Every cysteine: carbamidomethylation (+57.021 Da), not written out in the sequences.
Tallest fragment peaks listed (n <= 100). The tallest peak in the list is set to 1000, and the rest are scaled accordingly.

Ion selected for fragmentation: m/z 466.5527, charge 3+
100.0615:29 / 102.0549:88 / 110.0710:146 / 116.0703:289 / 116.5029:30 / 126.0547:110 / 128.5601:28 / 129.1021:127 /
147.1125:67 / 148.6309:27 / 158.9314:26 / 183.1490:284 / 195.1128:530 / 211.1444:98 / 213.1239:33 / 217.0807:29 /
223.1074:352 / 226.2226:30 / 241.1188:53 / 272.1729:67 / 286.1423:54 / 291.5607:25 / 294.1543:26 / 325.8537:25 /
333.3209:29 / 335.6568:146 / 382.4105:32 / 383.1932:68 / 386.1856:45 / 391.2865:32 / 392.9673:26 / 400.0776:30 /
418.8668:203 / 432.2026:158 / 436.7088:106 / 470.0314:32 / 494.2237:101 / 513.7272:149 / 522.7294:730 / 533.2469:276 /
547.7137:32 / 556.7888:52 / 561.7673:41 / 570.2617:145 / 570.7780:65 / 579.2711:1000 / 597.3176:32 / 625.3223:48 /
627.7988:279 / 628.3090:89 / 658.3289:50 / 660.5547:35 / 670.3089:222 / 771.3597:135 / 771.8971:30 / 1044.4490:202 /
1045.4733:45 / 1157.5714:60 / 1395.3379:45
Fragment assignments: 110.0710 (imm(H)) | 116.0703 (a1) | 183.1490 (internal PL-CO) | 211.1444 (internal PL) | 213.1239 (a2) | 217.0807 (internal DT) | 223.1074 (b2-H2O) | 241.1188 (b2) | 272.1729 (y2) | 286.1423 (internal LGD) | 335.6568 (y5^2+) | 383.1932 (internal PLGD) | 386.1856 (y6^2+) | 418.8668 (y11^3+) | 432.2026 (y3) | 436.7088 (y7^2+) | 494.2237 (y8^2+) | 513.7272 (y9-H2O^2+) | 522.7294 (y9^2+) | 533.2469 (y4) | 570.2617 (y10-H2O^2+) | 579.2711 (y10^2+) | 627.7988 (y11^2+) | 670.3089 (y5) | 771.3597 (y6) | 1044.4490 (y9)
Ranked matches:
- (ac)-TPLGDTTHTCPR - almost certain, 99%
PTMs: acetylation on the N-terminus
Chemical formula: C57H92N18O21S
Error: -3.0 ppm
Taxon: Homo sapiens
Stretches of unproven order: P11-R12

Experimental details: The analysed material came from Homo sapiens. Proteins were subjected to digestion with trypsin. The experiment used HCD for fragmentation.